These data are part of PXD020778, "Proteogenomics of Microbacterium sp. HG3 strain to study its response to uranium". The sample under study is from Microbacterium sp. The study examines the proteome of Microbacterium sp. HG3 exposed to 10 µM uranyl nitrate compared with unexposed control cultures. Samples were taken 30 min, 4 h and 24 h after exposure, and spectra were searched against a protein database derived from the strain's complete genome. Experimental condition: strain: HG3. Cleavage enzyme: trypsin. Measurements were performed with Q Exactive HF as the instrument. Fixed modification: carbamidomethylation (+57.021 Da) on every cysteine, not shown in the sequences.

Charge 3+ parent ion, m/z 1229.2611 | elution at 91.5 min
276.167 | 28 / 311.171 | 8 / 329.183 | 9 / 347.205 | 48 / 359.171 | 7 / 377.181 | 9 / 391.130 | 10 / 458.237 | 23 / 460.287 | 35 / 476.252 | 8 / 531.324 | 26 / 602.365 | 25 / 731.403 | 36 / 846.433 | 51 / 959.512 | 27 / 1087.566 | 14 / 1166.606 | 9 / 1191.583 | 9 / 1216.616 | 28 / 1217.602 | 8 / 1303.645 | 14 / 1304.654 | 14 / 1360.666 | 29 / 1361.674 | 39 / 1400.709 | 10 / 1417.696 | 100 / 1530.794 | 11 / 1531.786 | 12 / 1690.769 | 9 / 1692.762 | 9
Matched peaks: 276.17 y2 +TR | 347.21 y3 +A | 460.29 y4 +L | 531.32 y5 +A | 602.37 y6 +A | 731.40 y7 +E | 846.43 y8 +D | 959.51 y9 +I | 1087.57 y10 +Q | 1216.62 y11 +E | 1303.65 y12 +S | 1360.67 y13 +G | 1417.70 y14 +G | 1530.79 y15 +L | 329.18 b4 | 476.25 b5 +F | 311.17 b4-H2O | 458.24 b5-H2O | 359.17 int(FPGG) | 391.13 int(TEC) | 1304.65 y12 iso1 | 1361.67 y13 iso1 | 1531.79 y15 iso1
Best match: AVGTFPGGIHVELTGDDVTECLGGSEQIDEAALATR - fairly high, 90%
Modifications: only the fixed ones | Formula: C156H249N43O58S | Monoisotopic mass: 3684.7577 Da | Mass error: +1.0 ppm | Intensity explained: 91% | Backbone bonds with an ion: 16 of 35 | From protein: 3-deoxy-7-phosphoheptulonate synthase class II (NMQ05_07105, A0ACD4B9R7) | Observed mass: 3684.761 Da | Order not shown by the fragments: A1-T4, P6-C21, T35-R36